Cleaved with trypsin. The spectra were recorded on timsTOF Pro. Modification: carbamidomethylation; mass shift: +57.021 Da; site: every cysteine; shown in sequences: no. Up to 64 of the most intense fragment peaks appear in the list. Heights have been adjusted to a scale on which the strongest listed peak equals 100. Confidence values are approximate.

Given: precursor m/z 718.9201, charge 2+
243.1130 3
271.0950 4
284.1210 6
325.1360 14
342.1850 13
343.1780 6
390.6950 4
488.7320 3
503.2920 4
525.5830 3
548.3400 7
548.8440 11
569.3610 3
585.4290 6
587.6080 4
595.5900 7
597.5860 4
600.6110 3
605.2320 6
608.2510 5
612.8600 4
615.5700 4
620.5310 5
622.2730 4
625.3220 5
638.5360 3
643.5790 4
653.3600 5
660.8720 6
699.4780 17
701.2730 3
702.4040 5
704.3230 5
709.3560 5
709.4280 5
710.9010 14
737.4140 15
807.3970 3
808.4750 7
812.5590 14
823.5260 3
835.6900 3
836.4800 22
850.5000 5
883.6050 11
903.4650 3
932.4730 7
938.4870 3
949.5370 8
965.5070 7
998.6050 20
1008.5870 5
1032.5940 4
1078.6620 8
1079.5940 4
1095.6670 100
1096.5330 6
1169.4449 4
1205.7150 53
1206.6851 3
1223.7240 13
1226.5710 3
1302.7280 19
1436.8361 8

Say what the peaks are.
585.4290,y5
699.4780,y6 +N
812.5590,y7 +L
883.6050,y8 +A
998.6050,y9 +D
1095.6670,y10 +P
548.3400,y10 2+
1223.7240,y11 +Q
965.5070,b9
1078.6620,y10-NH3
1205.7150,y11-H2O
660.8720,y12-NH3 2+
1436.8361,prec
284.1210,int PDA

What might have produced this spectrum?
VNQPDALNLLVLK
Estimated probability: 0.99

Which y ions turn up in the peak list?
y5, y6, y7, y8, y9, y10 and y11.

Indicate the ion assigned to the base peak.
m/z 1095.6670 is y10: the last 10 residues (PDALNLLVLK), charge 1+.

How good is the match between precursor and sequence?
The calculated m/z equals 718.9272; accordingly, the error equals -9.9 ppm.

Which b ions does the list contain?
b9.